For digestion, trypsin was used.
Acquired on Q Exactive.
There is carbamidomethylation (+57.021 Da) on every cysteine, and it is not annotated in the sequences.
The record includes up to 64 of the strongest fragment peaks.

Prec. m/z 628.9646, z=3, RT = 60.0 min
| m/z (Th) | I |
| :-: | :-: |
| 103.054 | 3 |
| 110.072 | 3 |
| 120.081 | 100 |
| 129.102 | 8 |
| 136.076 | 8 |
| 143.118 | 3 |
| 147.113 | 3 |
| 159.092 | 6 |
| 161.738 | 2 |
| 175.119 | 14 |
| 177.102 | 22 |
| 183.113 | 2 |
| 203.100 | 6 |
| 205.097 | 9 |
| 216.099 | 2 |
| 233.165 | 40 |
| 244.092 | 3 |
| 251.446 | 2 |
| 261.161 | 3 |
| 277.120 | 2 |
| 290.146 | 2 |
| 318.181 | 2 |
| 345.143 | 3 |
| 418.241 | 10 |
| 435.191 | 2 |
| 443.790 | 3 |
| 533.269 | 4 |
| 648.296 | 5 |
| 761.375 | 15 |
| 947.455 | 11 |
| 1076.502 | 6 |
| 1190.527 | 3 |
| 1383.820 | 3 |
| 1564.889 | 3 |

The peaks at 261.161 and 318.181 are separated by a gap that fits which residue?
Peak-to-peak difference 57.020; matches glycine (G), residue mass 57.021.

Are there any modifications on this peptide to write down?
Yes, as follows: deamidation on N11.

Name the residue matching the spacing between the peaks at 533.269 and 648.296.
The distance between the peaks is 115.027, which fits the residue mass of asparagine (N) with deamidation, 115.027.

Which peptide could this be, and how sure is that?
FIGFETNEWLN(deam)DKDR (0.99)

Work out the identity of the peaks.
- y(1), 175.12
- y(2), 290.15
- y(3), 418.24
- y(4), 533.27
- y(5), 648.30
- y(6), 761.38
- y(7), 947.46
- y(8), 1076.50
- b(2), 261.16
- b(3), 318.18
- a(2), 233.17
- int GF-CO, 177.10
- int GF, 205.10
- int TN, 216.10
- int NE, 244.09
- int FE, 277.12
- int ETN, 345.14
- int GFET, 435.19
- imm F, 120.08
- imm W, 159.09